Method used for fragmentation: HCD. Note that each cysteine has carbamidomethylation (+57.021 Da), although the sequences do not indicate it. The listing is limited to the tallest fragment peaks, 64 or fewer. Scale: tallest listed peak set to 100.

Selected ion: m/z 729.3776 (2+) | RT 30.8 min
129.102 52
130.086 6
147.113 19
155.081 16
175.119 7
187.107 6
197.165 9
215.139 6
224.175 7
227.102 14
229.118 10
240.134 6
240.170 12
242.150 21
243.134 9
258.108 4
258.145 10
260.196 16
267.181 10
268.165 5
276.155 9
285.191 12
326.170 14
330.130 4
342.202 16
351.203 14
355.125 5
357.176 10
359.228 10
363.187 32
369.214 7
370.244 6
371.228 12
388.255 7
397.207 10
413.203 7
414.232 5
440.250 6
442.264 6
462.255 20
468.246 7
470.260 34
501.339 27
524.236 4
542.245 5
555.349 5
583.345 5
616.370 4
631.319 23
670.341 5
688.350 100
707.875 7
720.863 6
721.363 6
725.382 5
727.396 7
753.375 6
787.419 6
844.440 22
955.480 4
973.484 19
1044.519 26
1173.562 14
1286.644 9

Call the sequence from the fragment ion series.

With m/z 729.3776 and charge 2+, the precursor has a neutral mass of 1456.741 Da.

y ions, from the C-terminus, starting at water plus a proton (19.018):
y1 147.113: +128.095 = K
y2 276.155: +129.042 = E
y3 363.187: +87.032 = S
y4 462.255: +99.068 = V
y6 688.350: +226.095 = possibly E + P (order not shown)
y7 787.419: +99.069 = V
y8 844.440: +57.021 = G
y9 973.484: +129.044 = E
y10 1044.519: +71.035 = A
y11 1173.562: +129.043 = E
y12 1286.644: +113.082 = L/I
Between the last y ion and the whole peptide (MH+): 171.10 = K with the terminal +43.01

With a proton (1.007) as the starting point, the b ladder from the N-terminus reads:
b2 285.191: +284.184 = possibly K + R (order not shown)
b3 414.232: +129.041 = E

What the steps support is (carb)-KLEAEGV[gap 226.095]VSEK; they leave the rest open. I and L are not distinguished.

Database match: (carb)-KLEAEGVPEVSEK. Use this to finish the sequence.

- PE: calculated 226.095, observed 226.095
The whole peptide comes to 1456.741 Da, against 1456.741 measured.

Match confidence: 99%
Identified fragments: y1-H2O 129.102, y1-NH3 130.086, y1 147.113, int VS 187.107, int LE-CO 215.139, int PE 227.102, int EV 229.118, int LE 243.134, int AEG 258.108, y2-H2O 258.145, b2-H2O 267.181, b2-NH3 268.165, y2 276.155, b2 285.191, int VPE 326.170, int EAE 330.130, int AEGV 357.176, y3 363.187, b3-NH3 397.207, int PEVS 413.203, b3 414.232, y4 462.255, b4-NH3 468.246, int PEVSE 542.245, y6-H2O 670.341, y6 688.350, precursor-NH3^2 720.863, precursor-NH3^2 iso1 721.363, b7-NH3 753.375, y7 787.419, y8 844.440, y9-H2O 955.480, y9 973.484, y10 1044.519, y11 1173.562, y12 1286.644